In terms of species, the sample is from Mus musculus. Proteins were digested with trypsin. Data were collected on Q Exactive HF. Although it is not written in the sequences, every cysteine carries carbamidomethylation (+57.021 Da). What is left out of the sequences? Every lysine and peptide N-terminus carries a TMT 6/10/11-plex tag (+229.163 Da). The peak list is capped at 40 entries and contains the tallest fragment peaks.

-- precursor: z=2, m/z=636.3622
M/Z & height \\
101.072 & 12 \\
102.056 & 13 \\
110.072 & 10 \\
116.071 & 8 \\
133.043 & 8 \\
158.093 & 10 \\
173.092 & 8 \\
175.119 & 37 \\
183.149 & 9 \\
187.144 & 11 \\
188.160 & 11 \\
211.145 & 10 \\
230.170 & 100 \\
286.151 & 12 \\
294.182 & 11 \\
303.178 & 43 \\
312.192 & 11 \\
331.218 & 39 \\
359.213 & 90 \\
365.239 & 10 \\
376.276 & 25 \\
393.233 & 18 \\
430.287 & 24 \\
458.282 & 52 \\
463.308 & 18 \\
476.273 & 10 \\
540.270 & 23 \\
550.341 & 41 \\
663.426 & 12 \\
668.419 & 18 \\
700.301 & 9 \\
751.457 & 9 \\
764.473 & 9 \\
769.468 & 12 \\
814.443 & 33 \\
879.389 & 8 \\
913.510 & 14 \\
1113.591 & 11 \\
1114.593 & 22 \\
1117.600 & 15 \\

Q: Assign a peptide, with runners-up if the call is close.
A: EVPLTAEQR [99%]

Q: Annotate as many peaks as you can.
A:
mz,ion
230.170,intact tag
359.213,b1
458.282,b2
303.178,y2
331.218,a1
175.119,y1
814.443,y7
430.287,a2
668.419,b4
913.510,y8
102.056,Imm-E
101.072,Imm-Q
286.151,y2-NH3
769.468,b5
312.192,PLT internal
294.182,PLT-H2O internal
158.093,y1-NH3
211.145,PL internal
183.149,PL-CO internal
751.457,b5-H2O
173.092,TA internal
Probably co-isolated: YM(+15.99)CENQATISSK (3+, m/z 635.99): y1 376.276, y2 463.308, b2 540.270, y3 550.341, y4 663.426, b3 700.301, y5 764.473